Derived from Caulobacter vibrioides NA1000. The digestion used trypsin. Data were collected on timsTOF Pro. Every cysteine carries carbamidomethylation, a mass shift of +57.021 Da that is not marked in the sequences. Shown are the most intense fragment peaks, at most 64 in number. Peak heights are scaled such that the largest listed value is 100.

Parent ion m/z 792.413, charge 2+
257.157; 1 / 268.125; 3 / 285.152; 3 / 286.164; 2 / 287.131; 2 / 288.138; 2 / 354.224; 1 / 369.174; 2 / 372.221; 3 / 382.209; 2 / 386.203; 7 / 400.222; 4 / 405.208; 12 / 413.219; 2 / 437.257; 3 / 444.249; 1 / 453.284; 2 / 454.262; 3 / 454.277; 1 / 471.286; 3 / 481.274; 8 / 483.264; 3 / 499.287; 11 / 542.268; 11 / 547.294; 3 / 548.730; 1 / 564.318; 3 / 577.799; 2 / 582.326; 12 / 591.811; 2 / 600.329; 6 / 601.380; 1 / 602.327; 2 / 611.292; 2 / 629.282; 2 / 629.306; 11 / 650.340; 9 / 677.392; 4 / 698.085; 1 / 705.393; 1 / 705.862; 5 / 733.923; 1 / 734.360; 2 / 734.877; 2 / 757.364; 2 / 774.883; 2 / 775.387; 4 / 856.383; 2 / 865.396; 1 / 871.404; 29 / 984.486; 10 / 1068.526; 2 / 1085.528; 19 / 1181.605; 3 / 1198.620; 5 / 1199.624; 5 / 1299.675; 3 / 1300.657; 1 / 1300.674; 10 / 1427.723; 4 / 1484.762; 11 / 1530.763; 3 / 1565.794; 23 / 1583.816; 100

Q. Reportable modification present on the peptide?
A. None to report.

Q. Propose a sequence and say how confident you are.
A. VGQTLTINQSHGGSGK
Estimated probability: 99%

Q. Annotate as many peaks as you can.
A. 257.157 a3 | 268.125 b3-NH3 | 285.152 b3 | 369.174 b4-NH3 | 386.203 b4 | 400.222 int(GQTL) | 405.208 y5 | 481.274 b5-H2O | 499.287 b5 | 542.268 y6 | 582.326 b6-H2O | 600.329 b6 | 611.292 y7-H2O | 629.306 y7 | 650.340 y13^2+ | 705.862 y14-NH3^2+ | 734.360 y15-NH3^2+ | 757.364 y8 | 871.404 y9 | 984.486 y10 | 1068.526 y11-NH3 | 1085.528 y11 | 1181.605 y12-NH3 | 1198.620 y12 | 1199.624 y12 iso1 | 1299.675 y13 | 1427.723 y14 | 1484.762 y15 | 1583.816 prec

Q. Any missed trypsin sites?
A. No.

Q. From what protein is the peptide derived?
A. ABC-type sulfate transport system, periplasmic component (CCNA_00288, A0A0H3C475), residues 70 to 85.

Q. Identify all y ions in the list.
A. y5, y6, y7, y8, y9, y10, y11, y12, y13, y14 and y15.